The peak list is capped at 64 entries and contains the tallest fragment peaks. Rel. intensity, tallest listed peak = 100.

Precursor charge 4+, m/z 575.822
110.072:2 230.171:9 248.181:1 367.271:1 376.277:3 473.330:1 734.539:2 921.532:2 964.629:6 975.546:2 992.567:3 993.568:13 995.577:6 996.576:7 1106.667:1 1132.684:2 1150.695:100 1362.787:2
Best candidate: GPSLQGDLAVSGDIK(+229.16)C(+57.02)PK(+229.16) [60%]
Observed mass: 2299.259 Da
Interpreted peaks: 376.277 (y1), 473.330 (y2), 1362.787 (y8), 230.171 (tag ion)

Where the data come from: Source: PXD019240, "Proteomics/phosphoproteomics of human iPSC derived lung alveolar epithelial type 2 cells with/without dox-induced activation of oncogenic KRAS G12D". Species sampled: Homo sapiens. Conditions of this sample: strain: iPSC line with NKX2-1 GFP and SFTPC tdTomato reporters; material: iPSC-derived alveolar epithelial type 2 cells; genotype: doxycycline-inducible KRAS G12D in AAVS1; extract: whole proteome; tmt mix: doxycycline vs vehicle. Proteins were proteolysed with trypsin. Acquisition was done on Q Exactive HF-X. Fragment m/z values are singly charged equivalents where a charge could be assigned, and as recorded otherwise.